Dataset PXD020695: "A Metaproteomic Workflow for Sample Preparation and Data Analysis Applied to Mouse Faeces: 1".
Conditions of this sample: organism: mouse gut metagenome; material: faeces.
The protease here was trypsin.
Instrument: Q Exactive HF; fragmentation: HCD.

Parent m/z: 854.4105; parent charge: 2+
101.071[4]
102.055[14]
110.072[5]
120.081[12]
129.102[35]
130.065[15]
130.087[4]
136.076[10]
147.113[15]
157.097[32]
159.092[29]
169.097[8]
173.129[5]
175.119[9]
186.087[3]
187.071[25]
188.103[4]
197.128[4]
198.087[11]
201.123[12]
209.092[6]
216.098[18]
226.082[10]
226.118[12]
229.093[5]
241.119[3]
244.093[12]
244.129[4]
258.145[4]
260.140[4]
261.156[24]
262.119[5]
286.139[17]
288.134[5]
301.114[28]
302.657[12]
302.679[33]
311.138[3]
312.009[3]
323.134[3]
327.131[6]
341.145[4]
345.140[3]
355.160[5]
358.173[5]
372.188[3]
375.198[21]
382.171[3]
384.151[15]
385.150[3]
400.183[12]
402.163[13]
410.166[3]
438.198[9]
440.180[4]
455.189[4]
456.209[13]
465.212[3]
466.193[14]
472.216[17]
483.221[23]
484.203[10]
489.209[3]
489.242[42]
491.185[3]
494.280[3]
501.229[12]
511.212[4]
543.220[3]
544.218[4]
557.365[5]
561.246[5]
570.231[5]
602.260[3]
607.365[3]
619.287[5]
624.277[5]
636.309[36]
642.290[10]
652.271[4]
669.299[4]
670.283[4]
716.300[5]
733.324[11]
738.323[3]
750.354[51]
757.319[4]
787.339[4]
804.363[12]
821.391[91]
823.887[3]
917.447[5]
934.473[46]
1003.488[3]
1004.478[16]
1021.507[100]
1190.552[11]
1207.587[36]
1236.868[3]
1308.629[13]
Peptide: VGENTWSIANFNNNK (high)
Mods: none; Calculated monoisotopic mass: 1706.8012 Da; Cleavages seen: 13 of 14; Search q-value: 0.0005; Measured neutral mass: 1706.806 Da; Order not fixed by the main ion series: V1-G2
Peak assignments:
- y9, 1021.507
- y7, 821.391
- y6, 750.354
- y8, 934.473
- y4, 489.242
- y10, 1207.587
- y5, 636.309
- a2, 129.102
- b2, 157.097
- imm W, 159.092
- internal GEN, 301.114
- internal GE, 187.071
- y2, 261.156
- b5-H2O, 483.221
- y3, 375.198
- internal NT, 216.098
- b3, 286.139
- y4-NH3, 472.216
- y9-NH3, 1004.478
- y1, 147.113
- imm E, 102.055
- internal GENT, 402.163
- y11, 1308.629
- y7-NH3, 804.363
- b5, 501.229
- internal SI, 201.123
- imm F, 120.081
- internal EN, 244.093
- b4, 400.183
- internal NT-H2O, 198.087
- y10-NH3, 1190.552
- y6-NH3, 733.324
- internal EN-H2O, 226.082
- b5-NH3, 484.203
- internal ENT-H2O, 327.131
- y3-NH3, 358.173
- y8-NH3, 917.447
- internal SI-CO, 173.129
- internal NF, 262.119
- y5-NH3, 619.287
- internal TW, 288.134
- internal NN, 229.093
- a3, 258.145
- b6-NH3, 670.283
- b6-H2O, 669.299
- y2-NH3, 244.129
- b7-NH3, 757.319
- internal NT-CO, 188.103
- internal TW-CO, 260.140
- y1-NH3, 130.087
- a4, 372.188
- internal AN, 186.087
- internal NTWS, 489.209
- internal ENT, 345.140
- y9-H2O, 1003.488
- b4-H2O, 382.171